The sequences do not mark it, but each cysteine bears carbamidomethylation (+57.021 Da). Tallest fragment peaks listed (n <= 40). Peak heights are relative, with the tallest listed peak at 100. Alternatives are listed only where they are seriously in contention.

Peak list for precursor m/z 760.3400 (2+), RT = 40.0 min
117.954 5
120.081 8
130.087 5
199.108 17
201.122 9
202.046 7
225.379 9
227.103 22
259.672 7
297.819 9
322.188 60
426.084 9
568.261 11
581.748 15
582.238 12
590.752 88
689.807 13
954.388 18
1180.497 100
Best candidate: EPIPEEQEMDFR, highly likely
Explained intensity: 79%; Bond coverage: 4 of 11; Protein match: GRB10-interacting GYF protein 2 (GIGYF2, Q6Y7W6); Protein positions: 315-326; Organism: Homo sapiens; Measured neutral mass: 1518.665 Da; Order not fixed by the main ion series: E1-P2, P4-E8, M9-D10, F11-R12
Peak labels: 120.081 [immonium F] | 199.108 [a2] | 227.103 [b2] | 322.188 [y2] | 568.261 [y4] | 581.748 [y9-H2O^2+] | 582.238 [y9-NH3^2+] | 590.752 [y9^2+] | 1180.497 [y9]

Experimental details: The origin of the sample is Homo sapiens. Digested with trypsin. The fragments were produced by HCD.